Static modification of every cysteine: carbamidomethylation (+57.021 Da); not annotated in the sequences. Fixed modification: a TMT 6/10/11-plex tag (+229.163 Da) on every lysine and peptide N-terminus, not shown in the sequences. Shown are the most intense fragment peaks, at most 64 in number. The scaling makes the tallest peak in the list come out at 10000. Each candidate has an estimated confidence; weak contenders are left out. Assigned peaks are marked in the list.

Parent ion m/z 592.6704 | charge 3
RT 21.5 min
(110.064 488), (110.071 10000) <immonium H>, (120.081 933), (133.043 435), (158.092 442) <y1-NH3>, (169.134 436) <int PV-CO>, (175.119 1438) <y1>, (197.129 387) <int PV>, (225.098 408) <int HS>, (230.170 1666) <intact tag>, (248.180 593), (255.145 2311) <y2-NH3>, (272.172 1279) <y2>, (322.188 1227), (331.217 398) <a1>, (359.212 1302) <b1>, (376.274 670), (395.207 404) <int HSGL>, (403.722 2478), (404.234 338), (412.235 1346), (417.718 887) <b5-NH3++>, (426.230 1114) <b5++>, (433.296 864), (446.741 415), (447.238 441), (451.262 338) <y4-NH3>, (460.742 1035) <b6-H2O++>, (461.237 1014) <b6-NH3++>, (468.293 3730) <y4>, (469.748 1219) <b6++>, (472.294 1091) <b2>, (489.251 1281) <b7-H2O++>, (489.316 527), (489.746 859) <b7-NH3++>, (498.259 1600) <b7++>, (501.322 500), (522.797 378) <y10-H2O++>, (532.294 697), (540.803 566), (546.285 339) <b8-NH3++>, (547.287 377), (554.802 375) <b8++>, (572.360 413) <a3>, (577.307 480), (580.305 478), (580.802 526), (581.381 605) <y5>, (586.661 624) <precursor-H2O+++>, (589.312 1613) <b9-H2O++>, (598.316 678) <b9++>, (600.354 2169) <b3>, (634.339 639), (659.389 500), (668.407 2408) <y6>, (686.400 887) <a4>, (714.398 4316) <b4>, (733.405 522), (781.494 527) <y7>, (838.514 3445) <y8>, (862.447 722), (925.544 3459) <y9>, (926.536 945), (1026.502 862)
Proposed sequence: ELQNHSGLSIPVPR
Confidence in the match: secure
Modified residues: only the fixed ones; Monoisotopic mass: 1774.9893 Da; Share of listed intensity explained: 75%; Bond coverage: 12 of 13; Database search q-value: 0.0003; Residues the ladder does not order: P11-V12

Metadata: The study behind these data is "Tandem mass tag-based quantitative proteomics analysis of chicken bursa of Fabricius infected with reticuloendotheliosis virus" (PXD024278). The sample comes from Gallus gallus. Sample details: strain: specific-pathogen-free chicken; material: bursa of Fabricius; fraction: 8. Digestion enzyme: trypsin. Setup: Q Exactive Plus, HCD.